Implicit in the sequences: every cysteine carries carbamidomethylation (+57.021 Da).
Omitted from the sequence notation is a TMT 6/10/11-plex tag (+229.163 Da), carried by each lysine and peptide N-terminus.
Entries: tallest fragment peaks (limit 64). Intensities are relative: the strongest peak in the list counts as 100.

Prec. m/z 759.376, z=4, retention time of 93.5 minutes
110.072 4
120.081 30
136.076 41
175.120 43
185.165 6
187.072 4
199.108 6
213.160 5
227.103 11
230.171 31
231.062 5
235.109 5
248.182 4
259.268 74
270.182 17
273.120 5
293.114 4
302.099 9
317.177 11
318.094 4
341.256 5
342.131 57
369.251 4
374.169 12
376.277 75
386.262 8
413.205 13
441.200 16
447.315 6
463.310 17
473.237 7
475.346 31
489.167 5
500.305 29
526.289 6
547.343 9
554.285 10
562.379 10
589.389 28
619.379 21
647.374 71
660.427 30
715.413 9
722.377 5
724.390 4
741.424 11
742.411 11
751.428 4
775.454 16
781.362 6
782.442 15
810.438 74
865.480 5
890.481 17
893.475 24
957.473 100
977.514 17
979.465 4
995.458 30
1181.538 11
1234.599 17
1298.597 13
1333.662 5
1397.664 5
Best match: GVNFYM(+15.99)PEDVLVADDFSN(+0.98)DANVK
Certainty: secure
Modifications: oxidation on M6 and deamidation on N18
Explained intensity: 71%
Bonds covered: 14 of 22
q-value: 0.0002
Taxon: Bacillus subtilis
Order not fixed by the main ion series: G1-V2, P7-D9, L11-F16
Fragment ions:
- 957.473: b6
- 376.277: y1
- 810.438: b5
- 647.374: b4
- 342.131: internal PED
- 136.076: imm(Y)
- 230.171: whole tag
- 475.346: y2
- 120.081: imm(F)
- 660.427: y4
- 500.305: b3
- 589.389: y3
- 893.475: b6-CH4SO
- 619.379: a4
- 890.481: y6
- 977.514: y7
- 1234.599: b9-CH4SO
- 441.200: internal PEDV
- 775.454: y5
- 782.442: a5
- 1298.597: b9
- 227.103: internal PE
- 554.285: y8-NH3(2+)
- 302.099: internal ADD
- 386.262: b2
- 185.165: internal VL-CO
- 199.108: internal PE-CO
- 235.109: internal FS
- 489.167: internal M(+15.99)PED
- 231.062: internal DD
- 213.160: internal VL
- 1397.664: b10
- 1333.662: b10-CH4SO
- 318.094: internal SN(+0.98)D
- 187.072: internal AD

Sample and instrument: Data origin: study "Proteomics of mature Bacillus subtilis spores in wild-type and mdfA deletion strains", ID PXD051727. Sample organism: Bacillus subtilis PY79. Experimental condition: strain: PY79; material: mature spores; extract: high pH reversed-phase peptide fraction; fraction: 3. Proteolysis was carried out with trypsin. Instrument: Orbitrap Fusion.